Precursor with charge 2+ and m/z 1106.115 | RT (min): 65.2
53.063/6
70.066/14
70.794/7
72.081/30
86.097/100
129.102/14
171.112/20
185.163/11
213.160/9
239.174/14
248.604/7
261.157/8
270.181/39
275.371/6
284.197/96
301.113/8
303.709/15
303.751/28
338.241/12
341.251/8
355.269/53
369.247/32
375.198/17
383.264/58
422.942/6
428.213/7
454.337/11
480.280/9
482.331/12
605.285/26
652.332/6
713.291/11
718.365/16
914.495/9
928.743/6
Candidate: LGLVVNDASLTLTPVLTENNK 90%
Modifications: none
Cleavages seen: 9 of 20
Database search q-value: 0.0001
Source protein: DUF998 domain-containing protein (FTRO_0080090, A0A3F3HGG0)
Protein's organism: Fructobacillus tropaeoli
Measured neutral mass: 2210.215 Da
Residues the ladder does not order: L1-G2, N6-T13, P14-V15, T17-E18, N20-K21
Assigned peaks: immonium P 70.066 | immonium V 72.081 | immonium L/I 86.097 | y1-18 129.102 | b2 171.112 | LV-28 internal 185.163 | LV internal 213.160 | y2 261.157 | GLV internal 270.181 | b3 284.197 | NDA internal 301.113 | a4 355.269 | GLVV internal 369.247 | y3 375.198 | b4 383.264 | VVND internal 428.213 | a5 454.337 | b5 482.331 | y5 605.285 | y6 718.365 | y8 914.495

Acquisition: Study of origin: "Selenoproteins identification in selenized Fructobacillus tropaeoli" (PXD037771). Sample species: Fructobacillus tropaeoli. Proteolysis: trypsin. Instrument used: Q Exactive HF. Fragmentation used: HCD.